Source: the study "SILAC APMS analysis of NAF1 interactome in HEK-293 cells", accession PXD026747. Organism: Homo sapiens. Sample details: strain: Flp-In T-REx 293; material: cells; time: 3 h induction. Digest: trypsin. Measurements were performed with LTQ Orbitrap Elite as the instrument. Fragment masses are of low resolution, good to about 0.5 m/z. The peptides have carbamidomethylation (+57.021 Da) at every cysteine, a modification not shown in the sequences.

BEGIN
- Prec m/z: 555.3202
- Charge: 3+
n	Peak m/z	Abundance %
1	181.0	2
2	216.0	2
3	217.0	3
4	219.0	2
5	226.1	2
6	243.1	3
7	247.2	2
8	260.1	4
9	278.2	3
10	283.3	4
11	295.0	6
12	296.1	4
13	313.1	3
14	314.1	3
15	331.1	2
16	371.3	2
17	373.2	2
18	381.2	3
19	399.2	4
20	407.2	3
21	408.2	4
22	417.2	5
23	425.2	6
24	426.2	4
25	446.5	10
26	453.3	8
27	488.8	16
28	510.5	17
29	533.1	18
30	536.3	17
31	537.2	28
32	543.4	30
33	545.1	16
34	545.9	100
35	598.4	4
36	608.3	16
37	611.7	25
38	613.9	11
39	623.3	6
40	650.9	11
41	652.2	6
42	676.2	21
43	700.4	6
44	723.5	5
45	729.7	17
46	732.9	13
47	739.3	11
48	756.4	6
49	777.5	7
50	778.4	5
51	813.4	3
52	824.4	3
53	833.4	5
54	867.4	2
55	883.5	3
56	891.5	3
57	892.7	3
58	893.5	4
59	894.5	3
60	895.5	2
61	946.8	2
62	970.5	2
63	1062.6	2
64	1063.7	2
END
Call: QALEALPQLSSGADK(+4)K(+4) (prob. 0.90)
Modified residues: a SILAC label on K15 and a SILAC label on K16 | Monoisotopic mass: 1662.9392 Da | Error: -0.3 ppm | From protein: Exocyst complex component 2 (EXOC2, Q96KP1) | Residues: 879-894 | Species: Homo sapiens | Measured neutral mass: 1662.939 Da | Order taken from the database: Q1-A2, A5-P7, S10-D14
Fragment ions: 283.3 -> y(2) | 700.4 -> y(7) | 813.4 -> y(8) | 407.2 -> y(8) 2+ | 611.7 -> y(12) 2+ | 676.2 -> y(13) 2+ | 732.9 -> y(14) 2+ | 313.1 -> b(3) | 723.5 -> b(7) | 425.2 -> b(4)-NH3 | 608.3 -> b(6)-H2O